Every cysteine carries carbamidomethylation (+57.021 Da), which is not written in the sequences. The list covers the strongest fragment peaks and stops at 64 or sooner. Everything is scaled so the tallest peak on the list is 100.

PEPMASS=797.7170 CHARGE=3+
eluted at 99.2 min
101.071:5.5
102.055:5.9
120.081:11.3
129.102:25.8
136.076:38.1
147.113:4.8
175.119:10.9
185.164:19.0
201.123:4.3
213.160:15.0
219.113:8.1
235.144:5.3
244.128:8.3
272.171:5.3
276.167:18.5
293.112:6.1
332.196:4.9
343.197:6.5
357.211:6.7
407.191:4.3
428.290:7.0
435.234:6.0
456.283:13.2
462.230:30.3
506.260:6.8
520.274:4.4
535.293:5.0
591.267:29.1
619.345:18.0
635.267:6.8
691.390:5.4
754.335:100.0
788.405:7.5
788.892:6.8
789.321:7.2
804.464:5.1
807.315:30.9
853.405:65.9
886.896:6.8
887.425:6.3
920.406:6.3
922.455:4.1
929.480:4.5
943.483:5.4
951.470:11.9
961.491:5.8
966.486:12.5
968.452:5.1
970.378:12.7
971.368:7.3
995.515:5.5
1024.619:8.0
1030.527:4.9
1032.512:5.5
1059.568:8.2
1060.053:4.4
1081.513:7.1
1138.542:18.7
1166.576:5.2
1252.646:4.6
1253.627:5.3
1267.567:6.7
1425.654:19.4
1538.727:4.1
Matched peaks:
- y_6, 754.335
- y_7, 853.405
- immonium Y, 136.076
- y_4, 462.230
- y_5, 591.267
- b_14, 1425.654
- a_2, 185.164
- y_10, 1138.542
- y_2, 276.167
- b_6, 619.345
- b_2, 213.160
- b_5, 456.283
- y_8, 966.486
- y_1, 175.119
- internal SGV, 244.128
- y_9, 1081.513
- a_5, 428.290
- internal PTGSYE, 635.267
- y_16^2, 886.896
- y_11, 1267.567
- b_4, 357.211
- internal YE, 293.112
- immonium E, 102.055
- b_10, 961.491
- b_10-H2O, 943.483
- internal LS, 201.123
- internal SGVY, 407.191
- b_15, 1538.727
Proposed peptides:
1. VLSGVYPTGSYEGDIVYEGETR 99%
Mods: none
Molecular formula: C106H159N25O38
Mass error: +0.6 ppm
Matched intensity: 64%
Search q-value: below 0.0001
Neutral mass: 2390.129 Da

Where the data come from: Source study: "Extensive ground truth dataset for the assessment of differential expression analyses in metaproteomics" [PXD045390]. Digested with trypsin. Fragmentation by HCD; spectra measured on Orbitrap Exploris 480.